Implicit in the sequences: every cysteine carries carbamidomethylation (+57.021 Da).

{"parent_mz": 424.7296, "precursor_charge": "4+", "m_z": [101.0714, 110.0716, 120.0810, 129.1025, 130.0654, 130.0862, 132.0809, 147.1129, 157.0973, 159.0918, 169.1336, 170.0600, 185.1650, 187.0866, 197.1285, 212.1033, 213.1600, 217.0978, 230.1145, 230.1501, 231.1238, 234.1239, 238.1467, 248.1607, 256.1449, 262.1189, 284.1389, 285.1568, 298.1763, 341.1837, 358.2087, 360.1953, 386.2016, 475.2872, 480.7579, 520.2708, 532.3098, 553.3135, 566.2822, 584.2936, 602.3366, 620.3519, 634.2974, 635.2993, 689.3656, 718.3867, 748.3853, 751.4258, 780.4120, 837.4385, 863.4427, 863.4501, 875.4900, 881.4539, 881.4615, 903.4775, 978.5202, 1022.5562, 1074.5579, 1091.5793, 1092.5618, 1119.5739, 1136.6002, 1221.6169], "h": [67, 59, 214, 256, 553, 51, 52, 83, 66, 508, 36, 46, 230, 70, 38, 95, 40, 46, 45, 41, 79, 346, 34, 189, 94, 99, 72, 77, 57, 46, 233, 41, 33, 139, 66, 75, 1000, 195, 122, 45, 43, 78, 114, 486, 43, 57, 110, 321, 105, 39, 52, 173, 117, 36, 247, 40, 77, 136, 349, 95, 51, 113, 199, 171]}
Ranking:
  NFGKHPVTPWGVQTK: 99%
Formula: C79H118N22O20; Precursor mass error: +0.0 ppm; Backbone bonds with an ion: 9 of 14; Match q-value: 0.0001; Organism: Escherichia coli; Neutral mass: 1694.889 Da; Order not shown by the fragments: N1-F2, G3-H5, P6-V7, V12-Q13
Fragment ions:
y1 +K	147.1129
y2 +T	248.1607
y4 +VQ	475.2872
y4++	238.1467
y5 +G	532.3098
y6 +W	718.3867
b2 +NF	262.1189
b5 +GKH	584.2936
b7 +PV	780.4120
b8 +T	881.4615
b9 +P	978.5202
b11 +WG	1221.6169
y1-H2O	129.1025
y1-NH3	130.0862
y2-H2O	230.1501
y3-H2O	358.2087
b5-H2O	566.2822
b5-NH3++	284.1389
b8-H2O	863.4501
b9-H2O++	480.7579
a2	234.1239
int(GV)	157.0973
int(PV-CO)	169.1336
int(PV)	197.1285
int(QT-H2O)	212.1033
int(QT)	230.1145
int(GVQ)	285.1568
int(PVT)	298.1763
int(GVQT)	386.2016
imm(Q)	101.0714
imm(H)	110.0716
imm(F)	120.0810
imm(W)	159.0918

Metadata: The origin of the sample is Escherichia coli. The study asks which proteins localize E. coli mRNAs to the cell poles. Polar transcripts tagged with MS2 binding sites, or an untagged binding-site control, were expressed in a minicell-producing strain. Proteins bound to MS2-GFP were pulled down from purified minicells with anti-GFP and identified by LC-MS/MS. Experimental condition: strain: chi1488 (minicell-producing); material: minicells (cell poles); extract: anti-GFP pull-down of MS2-GFP-bound RNA, on-bead tryptic digest. The protein sample was treated with trypsin for digestion. Instrument | Q Exactive Plus. The software merged each recognised isotope cluster into one peak at charge 1.